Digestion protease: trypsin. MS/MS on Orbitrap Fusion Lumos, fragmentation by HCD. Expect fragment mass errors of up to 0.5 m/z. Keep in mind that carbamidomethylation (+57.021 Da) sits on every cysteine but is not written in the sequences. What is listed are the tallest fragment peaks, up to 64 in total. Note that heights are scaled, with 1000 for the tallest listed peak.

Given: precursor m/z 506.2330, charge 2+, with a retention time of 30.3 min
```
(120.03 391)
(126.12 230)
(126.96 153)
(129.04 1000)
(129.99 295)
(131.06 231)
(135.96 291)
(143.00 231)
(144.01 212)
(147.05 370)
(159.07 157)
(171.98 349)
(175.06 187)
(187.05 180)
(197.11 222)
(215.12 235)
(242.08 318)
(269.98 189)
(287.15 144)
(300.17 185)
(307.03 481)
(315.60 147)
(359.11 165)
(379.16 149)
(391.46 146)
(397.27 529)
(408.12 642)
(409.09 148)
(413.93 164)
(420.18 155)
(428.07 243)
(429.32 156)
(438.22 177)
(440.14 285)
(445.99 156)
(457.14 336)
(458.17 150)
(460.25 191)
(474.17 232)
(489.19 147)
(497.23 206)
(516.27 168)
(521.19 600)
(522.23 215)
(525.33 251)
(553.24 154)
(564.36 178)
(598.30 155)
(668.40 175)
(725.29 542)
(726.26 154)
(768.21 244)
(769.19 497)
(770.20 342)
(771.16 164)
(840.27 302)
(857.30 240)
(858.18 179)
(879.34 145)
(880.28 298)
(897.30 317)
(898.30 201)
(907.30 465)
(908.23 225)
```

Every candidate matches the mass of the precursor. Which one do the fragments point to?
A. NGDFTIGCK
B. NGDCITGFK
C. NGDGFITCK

C, i.e. NGDGFITCK.

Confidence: 99%
Fragment assignments: 147.05 -> y1+ | 307.03 -> y2+ | 408.12 -> y3+ | 521.19 -> y4+ | 668.40 -> y5+ | 725.29 -> y6+ | 840.27 -> y7+ | 897.30 -> y8+ | 171.98 -> b2+ | 287.15 -> b3+ | 129.04 -> y1-H2O+ | 879.34 -> y8-H2O+ | 880.28 -> y8-NH3+ | 269.98 -> b3-NH3+ | 474.17 -> b5-NH3+ | 497.23 -> prec-H2O++ | 120.03 -> immonium F | 409.09 -> y3+ 13C | 522.23 -> y4+ 13C | 726.26 -> y6+ 13C | 898.30 -> y8+ 13C